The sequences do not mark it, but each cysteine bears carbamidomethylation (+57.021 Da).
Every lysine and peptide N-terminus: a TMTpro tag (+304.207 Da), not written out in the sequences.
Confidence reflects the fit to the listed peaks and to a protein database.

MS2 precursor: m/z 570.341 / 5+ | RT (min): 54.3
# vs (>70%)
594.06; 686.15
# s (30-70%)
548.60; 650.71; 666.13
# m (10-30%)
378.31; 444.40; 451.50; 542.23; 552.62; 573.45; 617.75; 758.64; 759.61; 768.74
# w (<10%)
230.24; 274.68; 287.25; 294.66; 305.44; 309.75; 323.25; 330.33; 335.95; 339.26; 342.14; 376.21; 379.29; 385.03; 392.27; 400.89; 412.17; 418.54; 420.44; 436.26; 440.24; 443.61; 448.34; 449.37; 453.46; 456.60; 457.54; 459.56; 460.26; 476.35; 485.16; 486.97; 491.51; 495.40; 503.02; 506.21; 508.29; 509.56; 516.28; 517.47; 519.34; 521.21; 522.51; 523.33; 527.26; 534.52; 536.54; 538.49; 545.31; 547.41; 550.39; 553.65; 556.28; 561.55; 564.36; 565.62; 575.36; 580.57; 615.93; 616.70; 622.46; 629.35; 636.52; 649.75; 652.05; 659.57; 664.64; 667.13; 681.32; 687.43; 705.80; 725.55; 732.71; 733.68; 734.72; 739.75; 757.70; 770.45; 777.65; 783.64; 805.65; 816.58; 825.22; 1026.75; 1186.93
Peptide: RPLEATVDLAFPPGALHPLPK
Reliability: 99%
Modified residues: only the fixed ones | Explained intensity: 51% | Cleavages seen: 9 of 20 | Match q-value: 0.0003 | Precursor neutral mass: 2846.669 Da
Fragment annotation: 444.40 [y10(3+)], 448.34 [y5(2+)], 451.50 [y1], 548.60 [y2], 594.06 [b8(2+)], 617.75 [y9(2+)], 650.71 [b9(2+)], 666.13 [y10(2+)], 686.15 [b10(2+)], 758.64 [y4], 1186.93 [b8]

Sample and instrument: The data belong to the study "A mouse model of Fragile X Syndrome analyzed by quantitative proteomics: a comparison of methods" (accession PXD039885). Organism of origin: Mus musculus. Sample details: material: cerebellum; tmt mix: wild type and Fmr1 knockout. The peptides come from proteins digested with trypsin. Spectra were recorded on Orbitrap Eclipse using HCD fragmentation. Fragment masses are of low resolution, good to about 0.5 m/z.